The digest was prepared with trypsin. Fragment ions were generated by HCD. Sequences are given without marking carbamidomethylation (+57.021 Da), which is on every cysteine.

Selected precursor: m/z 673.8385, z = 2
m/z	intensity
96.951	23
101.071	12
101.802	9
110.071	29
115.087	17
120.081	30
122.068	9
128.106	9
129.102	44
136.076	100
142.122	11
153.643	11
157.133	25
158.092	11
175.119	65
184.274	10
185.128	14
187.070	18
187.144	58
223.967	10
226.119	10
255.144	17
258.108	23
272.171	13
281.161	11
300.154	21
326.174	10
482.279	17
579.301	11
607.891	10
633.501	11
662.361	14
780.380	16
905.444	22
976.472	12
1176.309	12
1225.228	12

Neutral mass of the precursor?
The calculation (m/z − 1.00728) × 2 returns 1345.662 Da.

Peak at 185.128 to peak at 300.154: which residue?
Here the gap is 115.026, a match for aspartate (D) with its residue mass of 115.027.

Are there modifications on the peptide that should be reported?
The answer is no.

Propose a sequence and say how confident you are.
IADAAGADLYNPR (almost certain, 99%)

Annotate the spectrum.
m/z 175.119: y1
m/z 272.171: y2
m/z 662.361: y5
m/z 905.444: y8
m/z 976.472: y9
m/z 185.128: b2
m/z 300.154: b3
m/z 158.092: y1-NH3
m/z 255.144: y2-NH3
m/z 780.380: b9-H2O
m/z 157.133: a2
m/z 187.070: internal-AD
m/z 258.108: internal-ADA
m/z 136.076: immonium Y

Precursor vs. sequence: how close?
theoretical_mz=673.8386; error=-0.1 ppm.